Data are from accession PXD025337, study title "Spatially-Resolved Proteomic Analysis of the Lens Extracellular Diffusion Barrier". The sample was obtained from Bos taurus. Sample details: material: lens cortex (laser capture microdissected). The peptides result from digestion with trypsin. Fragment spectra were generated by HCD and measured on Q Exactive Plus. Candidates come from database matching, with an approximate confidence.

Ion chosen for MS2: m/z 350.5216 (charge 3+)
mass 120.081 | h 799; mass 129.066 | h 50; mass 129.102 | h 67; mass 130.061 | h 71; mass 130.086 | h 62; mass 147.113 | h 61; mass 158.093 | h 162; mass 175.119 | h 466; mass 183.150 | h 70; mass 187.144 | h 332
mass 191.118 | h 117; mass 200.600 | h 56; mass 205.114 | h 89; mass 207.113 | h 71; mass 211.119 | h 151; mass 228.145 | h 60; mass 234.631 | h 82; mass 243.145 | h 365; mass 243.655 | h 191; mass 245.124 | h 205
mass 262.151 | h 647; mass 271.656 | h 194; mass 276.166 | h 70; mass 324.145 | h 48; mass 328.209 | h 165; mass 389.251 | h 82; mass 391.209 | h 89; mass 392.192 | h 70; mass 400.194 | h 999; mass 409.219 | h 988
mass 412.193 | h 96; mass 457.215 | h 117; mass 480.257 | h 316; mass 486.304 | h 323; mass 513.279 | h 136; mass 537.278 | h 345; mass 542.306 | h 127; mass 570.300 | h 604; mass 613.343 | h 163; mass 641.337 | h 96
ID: ARGDLGAFSR - 0.99
PTMs: none
Molecular formula: C44H72N16O14
Monoisotopic mass: 1048.5414 Da
Share of listed intensity explained: 72%
Bond coverage: 7 of 9
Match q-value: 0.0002
Source protein: Peptidyl-prolyl cis-trans isomerase NIMA-interacting 1 (PIN1, Q5BIN5)
Residues: 118-127
Taxon: Bos taurus
Precursor neutral mass: 1048.543 Da
Order not fixed by the main ion series: A1-R2, G3-D4
Peak annotations:
175.119: y(1)
262.151: y(2)
409.219: y(3)
205.114: y(3)++
480.257: y(4)
537.278: y(5)
228.145: b(2)
400.194: b(4)
200.600: b(4)++
513.279: b(5)
570.300: b(6)
641.337: b(7)
158.093: y(1)-NH3
245.124: y(2)-NH3
391.209: y(3)-H2O
392.192: y(3)-NH3
211.119: b(2)-NH3
542.306: a(6)
613.343: a(7)
129.066: internal-GA
120.081: immonium F